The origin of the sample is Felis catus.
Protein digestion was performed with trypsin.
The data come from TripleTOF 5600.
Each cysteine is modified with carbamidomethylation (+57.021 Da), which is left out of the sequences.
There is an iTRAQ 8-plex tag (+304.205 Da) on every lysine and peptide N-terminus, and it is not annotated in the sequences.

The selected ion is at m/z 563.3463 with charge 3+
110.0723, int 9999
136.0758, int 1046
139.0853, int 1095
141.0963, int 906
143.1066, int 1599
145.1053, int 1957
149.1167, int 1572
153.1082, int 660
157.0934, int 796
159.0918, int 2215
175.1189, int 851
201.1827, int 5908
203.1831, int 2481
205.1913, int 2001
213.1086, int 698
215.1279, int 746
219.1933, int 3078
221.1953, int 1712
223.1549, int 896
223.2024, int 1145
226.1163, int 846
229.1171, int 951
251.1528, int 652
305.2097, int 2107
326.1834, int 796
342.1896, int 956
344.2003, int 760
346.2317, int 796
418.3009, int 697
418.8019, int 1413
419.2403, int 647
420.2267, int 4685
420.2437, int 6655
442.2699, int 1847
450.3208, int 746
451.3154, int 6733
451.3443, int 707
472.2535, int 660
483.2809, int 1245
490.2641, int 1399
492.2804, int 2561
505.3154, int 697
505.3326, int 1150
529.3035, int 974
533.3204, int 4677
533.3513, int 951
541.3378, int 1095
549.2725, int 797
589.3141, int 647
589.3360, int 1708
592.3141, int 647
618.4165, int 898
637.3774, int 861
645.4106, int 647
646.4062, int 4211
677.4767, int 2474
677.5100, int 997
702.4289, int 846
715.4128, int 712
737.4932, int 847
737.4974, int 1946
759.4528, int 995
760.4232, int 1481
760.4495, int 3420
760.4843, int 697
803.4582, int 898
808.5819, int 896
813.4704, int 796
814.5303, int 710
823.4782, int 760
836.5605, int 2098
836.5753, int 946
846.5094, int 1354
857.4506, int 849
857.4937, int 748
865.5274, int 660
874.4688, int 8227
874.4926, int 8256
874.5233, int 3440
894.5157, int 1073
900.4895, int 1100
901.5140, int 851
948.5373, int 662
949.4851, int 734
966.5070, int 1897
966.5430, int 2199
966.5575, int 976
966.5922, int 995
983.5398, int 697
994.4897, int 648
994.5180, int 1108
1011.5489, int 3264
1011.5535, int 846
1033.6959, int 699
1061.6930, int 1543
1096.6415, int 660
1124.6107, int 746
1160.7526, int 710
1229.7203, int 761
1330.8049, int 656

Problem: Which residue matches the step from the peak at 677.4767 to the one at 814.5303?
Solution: A residue mass of 137.0589, that of histidine (H), matches the observed gap of 137.0536.

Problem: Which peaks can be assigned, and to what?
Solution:
m/z 451.32: y_1
m/z 677.48: y_3
m/z 814.53: y_4
m/z 420.24: b_1
m/z 533.32: b_2
m/z 646.41: b_3
m/z 760.45: b_4
m/z 874.49: b_5
m/z 1011.55: b_6
m/z 857.45: b_5-NH3
m/z 994.52: b_6-NH3
m/z 505.33: a_2
m/z 618.42: a_3
m/z 110.07: H immonium
m/z 305.21: intact tag

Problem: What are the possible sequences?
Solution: DLLNNHILK, 0.99